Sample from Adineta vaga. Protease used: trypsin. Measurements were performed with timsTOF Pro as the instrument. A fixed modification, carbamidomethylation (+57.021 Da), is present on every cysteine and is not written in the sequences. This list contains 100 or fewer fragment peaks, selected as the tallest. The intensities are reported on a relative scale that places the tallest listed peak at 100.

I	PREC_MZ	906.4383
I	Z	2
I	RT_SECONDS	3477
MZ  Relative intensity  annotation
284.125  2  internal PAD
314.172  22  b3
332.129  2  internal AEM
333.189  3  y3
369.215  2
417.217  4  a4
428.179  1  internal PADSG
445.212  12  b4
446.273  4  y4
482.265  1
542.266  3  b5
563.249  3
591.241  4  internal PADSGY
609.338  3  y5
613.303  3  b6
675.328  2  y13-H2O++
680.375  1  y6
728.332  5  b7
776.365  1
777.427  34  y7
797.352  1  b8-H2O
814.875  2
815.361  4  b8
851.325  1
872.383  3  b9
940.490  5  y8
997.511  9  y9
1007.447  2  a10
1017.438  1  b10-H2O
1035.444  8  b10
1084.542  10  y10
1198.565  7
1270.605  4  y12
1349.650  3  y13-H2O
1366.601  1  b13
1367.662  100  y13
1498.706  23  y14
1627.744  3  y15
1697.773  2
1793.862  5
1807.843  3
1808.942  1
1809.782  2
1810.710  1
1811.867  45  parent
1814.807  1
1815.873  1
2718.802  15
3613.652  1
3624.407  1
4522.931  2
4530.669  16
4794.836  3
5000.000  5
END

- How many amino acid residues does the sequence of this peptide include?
  It contains 17 residues.

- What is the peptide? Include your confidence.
  - LAEMPADSGYPAYLGTR | 99%